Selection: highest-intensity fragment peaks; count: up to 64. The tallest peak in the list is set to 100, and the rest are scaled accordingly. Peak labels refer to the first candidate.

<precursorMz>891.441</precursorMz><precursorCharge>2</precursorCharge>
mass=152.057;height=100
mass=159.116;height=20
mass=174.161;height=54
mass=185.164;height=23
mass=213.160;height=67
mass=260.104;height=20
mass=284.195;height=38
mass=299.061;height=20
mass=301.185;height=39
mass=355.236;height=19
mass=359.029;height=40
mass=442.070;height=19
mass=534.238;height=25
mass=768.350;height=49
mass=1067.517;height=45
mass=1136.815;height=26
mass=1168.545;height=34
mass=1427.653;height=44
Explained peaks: a2+ 185.164, b2+ 213.160, b3+ 284.195, b4+ 355.236, y8+ 768.350, y11+ 1067.517, y12+ 1168.545, y14+ 1427.653
Suggested sequence: IVAAMQTDALFSGAGDSK (prob. 0.90)
Mods: none
Chemical formula: C76H124N20O27S
Matched intensity: 47%
Bond coverage: 6 of 17
Protein match: RNA helicase (let-355, O01598)
Location: 620-637
Taxon: Caenorhabditis elegans
Observed mass: 1780.867 Da
Stretches of unproven order: I1-V2, M5-Q6, D8-L10, F11-K18

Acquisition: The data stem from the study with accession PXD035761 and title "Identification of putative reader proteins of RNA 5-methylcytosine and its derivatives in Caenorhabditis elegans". Material from Caenorhabditis elegans was analysed. Sample details: material: whole worm lysate, RNA bait pulldown; time: gravid adult; medium: NGM plates with E. coli HB101. The proteins had been digested by trypsin. Instrument = Q Exactive. Where isotope peaks gave a fragment's charge, it was converted to its singly charged m/z.